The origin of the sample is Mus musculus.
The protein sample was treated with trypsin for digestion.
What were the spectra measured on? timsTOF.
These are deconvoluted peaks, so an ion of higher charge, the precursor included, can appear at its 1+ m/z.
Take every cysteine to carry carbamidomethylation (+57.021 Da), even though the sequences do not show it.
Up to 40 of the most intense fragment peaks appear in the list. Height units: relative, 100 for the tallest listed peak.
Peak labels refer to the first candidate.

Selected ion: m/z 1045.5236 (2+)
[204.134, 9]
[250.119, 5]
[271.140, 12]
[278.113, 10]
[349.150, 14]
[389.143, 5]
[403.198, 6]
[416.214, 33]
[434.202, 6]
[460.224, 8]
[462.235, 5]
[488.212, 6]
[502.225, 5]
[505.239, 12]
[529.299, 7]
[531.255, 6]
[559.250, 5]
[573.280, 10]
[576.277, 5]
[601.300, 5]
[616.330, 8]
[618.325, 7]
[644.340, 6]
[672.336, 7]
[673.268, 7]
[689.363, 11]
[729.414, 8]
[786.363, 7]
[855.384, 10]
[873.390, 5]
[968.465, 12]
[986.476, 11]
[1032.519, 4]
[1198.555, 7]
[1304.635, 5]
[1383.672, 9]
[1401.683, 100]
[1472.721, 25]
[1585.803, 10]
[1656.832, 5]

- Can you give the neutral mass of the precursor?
  2089.033 Da, which is the difference m/z − 1.00728 multiplied by 2.

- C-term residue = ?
  Lysine, written K.

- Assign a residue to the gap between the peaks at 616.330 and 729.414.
  The gap is 113.084, which matches leucine or isoleucine (L/I), residue mass 113.084.

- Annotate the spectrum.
  y2 +GK: 204.134
y4 +PD: 416.214
y5 +L: 529.299
y6 +S: 616.330
y7 +L: 729.414
y10 +TSD: 1032.519
y13 +GSQ: 1304.635
y14 +P: 1401.683
y15 +A: 1472.721
y16 +L: 1585.803
y17 +A: 1656.832
b3 +GVN: 271.140
b4 +Y: 434.202
b5 +A: 505.239
b6 +L: 618.325
b7 +A: 689.363
y14-H2O: 1383.672
b5-NH3: 488.212
b6-NH3: 601.300
b7-NH3: 672.336
NY-CO internal: 250.119
NY internal: 278.113
NYA internal: 349.150
NYAL internal: 462.235

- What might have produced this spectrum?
  GVNYALAPGSQTSDLSLPDGK (confidence 99%)

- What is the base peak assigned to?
  Assignment for m/z 1401.683: y14, i.e. the last 14 residues (PGSQTSDLSLPDGK), charge 1+.

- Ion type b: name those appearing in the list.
  b3, b4, b5, b6 and b7.

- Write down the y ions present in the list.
  y2, y4, y5, y6, y7, y10, y13, y14, y15, y16 and y17.